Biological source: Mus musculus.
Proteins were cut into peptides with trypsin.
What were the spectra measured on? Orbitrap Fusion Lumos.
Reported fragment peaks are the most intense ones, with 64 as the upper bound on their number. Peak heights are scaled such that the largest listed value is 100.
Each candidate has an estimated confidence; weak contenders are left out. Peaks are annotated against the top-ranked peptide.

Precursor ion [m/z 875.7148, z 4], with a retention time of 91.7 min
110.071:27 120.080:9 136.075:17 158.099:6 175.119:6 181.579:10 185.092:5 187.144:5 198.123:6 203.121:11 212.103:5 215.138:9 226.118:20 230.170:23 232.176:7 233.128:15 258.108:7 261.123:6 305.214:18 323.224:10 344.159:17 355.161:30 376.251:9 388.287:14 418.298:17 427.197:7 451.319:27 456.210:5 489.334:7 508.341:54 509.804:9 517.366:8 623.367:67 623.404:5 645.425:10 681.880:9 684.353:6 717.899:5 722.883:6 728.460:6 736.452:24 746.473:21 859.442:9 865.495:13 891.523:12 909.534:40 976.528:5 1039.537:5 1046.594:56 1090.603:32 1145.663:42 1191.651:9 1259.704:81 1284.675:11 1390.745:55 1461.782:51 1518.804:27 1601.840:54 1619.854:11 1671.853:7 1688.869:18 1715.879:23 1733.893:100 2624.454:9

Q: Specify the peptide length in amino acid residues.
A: Its length is 26 residues.

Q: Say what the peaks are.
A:
110.07 imm H
136.08 imm Y
187.14 internal TI-CO
198.12 internal PQ-CO
212.10 internal NP
215.14 internal TI
226.12 internal PQ
233.13 internal PY-CO
258.11 internal QE
261.12 internal PY
305.21 whole tag
355.16 internal PQE
418.30 b1
451.32 y1
456.21 internal TPQE
508.34 y2
517.37 b2
623.37 y3
645.43 b3
722.88 b10-NH3++
728.46 b4-H2O
736.45 y4
746.47 b4
865.50 y5
891.52 b5-H2O
909.53 b5
976.53 y6-NH3
1046.59 b6
1090.60 y7
1145.66 b7
1191.65 y8
1259.70 b8
1390.75 b9
1461.78 b10
1518.80 b11
1601.84 b12-H2O
1619.85 b12
1715.88 b13-H2O
1733.89 b13

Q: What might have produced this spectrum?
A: (+304.21)-IVQTYHVNMAGTNPYTTITPQEIN(+0.98)GK(+304.21) - confident

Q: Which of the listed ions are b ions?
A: b1, b2, b3, b4, b5, b6, b7, b8, b9, b10, b11, b12 and b13.

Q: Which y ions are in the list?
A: y1, y2, y3, y4, y5, y7 and y8.

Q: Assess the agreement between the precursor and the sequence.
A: The error is -0.4 ppm, given a calculated m/z of 875.7151.